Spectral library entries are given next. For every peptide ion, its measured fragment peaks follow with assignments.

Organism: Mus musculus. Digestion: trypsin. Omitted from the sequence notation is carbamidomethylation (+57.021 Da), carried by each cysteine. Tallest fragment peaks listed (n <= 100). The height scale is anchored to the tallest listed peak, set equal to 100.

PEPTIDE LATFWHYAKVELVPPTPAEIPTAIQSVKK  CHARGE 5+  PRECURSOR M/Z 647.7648
102.055	10	Imm-E
110.072	7	Imm-H
120.081	28	Imm-F
129.102	32	y1-H2O+
130.086	7	y1-NH3+
136.076	17	Imm-Y
141.102	11	int PA-CO
147.113	14	y1+
157.133	39	a2+
159.091	9	Imm-W
169.097	18	int PA
171.113	12	int PT-CO
173.128	6	?
175.119	5	?
181.097	10	int PT-H2O
183.149	8	int IP-CO
185.128	31	b2+
185.165	9	?
195.113	6	int PP
199.107	11	int PT
201.123	9	int VE-CO
211.144	5	int IP
215.139	8	int EL-CO
221.128	6	?
229.117	6	int VE
243.134	7	int EL
250.155	6	?
252.135	15	int TPA-H2O
268.166	11	b3-H2O+
270.146	8	int TPA
275.207	9	y2+
278.150	8	int PPT-H2O
286.176	11	b3+
296.160	28	int PPT
298.140	49	int PAE
331.198	8	?
342.201	6	int VEL
383.230	19	int IPTA
411.223	29	int PAEI
446.234	5	?
461.275	17	y13+++
486.299	40	y9++
504.257	6	?
511.287	6	int PTAIQ
542.840	6	y10++
545.304	5	?
553.299	6	?
553.652	8	?
559.658	15	y16+++
560.320	6	?
571.367	6	?
572.344	8	y5-NH3+
575.282	16	?
589.370	23	y5+
591.313	7	?
593.292	18	int PPTPAE
609.328	12	b10++
616.339	9	?
638.833	6	?
673.854	11	b11++
679.370	7	?
680.359	7	?
686.854	7	?
687.858	8	?
688.366	17	?
691.407	42	y13++
702.453	16	y6+
706.380	15	?
711.713	10	?
721.382	5	b12-H2O++
722.382	10	?
723.389	11	?
730.393	18	b12++
732.917	7	y14-H2O++
756.364	9	?
757.404	6	?
765.925	12	?
770.916	7	b13-H2O++
773.489	17	y7+
778.917	14	?
779.922	23	b13++
781.442	6	?
790.450	6	y15++
810.467	6	?
829.978	14	y16-H2O++
838.985	17	y16++
874.545	12	y8+
919.447	7	b7+
928.492	6	?
940.525	6	?
971.588	100	y9+
990.490	10	b8+
1007.508	10	?
1067.575	7	?
1084.671	7	y10+
1126.596	6	?
1213.704	7	y11+
1374.729	10	?
1375.714	7	?
1558.843	9	b13+
Conf.: confident, 99%